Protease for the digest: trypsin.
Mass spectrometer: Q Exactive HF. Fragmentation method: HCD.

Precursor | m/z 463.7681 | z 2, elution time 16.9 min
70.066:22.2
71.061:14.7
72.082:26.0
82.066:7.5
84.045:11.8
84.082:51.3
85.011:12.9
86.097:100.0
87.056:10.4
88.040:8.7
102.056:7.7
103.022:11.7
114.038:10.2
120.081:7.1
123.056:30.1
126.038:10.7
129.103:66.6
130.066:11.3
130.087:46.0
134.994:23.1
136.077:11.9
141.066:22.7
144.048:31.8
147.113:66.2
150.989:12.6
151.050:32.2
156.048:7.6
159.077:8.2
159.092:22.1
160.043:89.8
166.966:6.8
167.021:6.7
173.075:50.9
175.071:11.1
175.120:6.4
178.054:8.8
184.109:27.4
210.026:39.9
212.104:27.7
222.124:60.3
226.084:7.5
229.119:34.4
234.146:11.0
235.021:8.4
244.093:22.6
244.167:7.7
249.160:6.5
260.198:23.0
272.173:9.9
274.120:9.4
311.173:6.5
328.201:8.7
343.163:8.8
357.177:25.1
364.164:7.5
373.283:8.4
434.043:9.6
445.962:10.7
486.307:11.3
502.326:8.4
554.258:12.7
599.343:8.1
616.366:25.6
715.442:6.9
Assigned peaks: 86.10 (immonium L/I) | 129.10 (y1-18) | 147.11 (y1) | 84.08 (immonium K-17) | 130.09 (y1-17) | 123.06 (b2-18) | 212.10 (b3) | 184.11 (a3) | 72.08 (immonium V) | 616.37 (y5) | 357.18 (internal NEL) | 260.20 (y2) | 141.07 (b2) | 554.26 (b6) | 84.05 (immonium E-18) | 87.06 (immonium N) | 343.16 (internal VNE) | 373.28 (y3) | 502.33 (y4) | 599.34 (y5-17) | 102.06 (immonium E) | 715.44 (y6) | 311.17 (b4)
Putative peptide: GT[-18.0106]AVNELIK
Probability correct: 0.85
Not ruled out: nothing close
PTMs: dehydration on T2 | Elemental formula: C41H71N11O13 | Monoisotopic mass: 925.5233 Da | Mass error: -1.8 ppm | Intensity explained: 47% | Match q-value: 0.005 | Order not fixed by the main ion series: G1-T2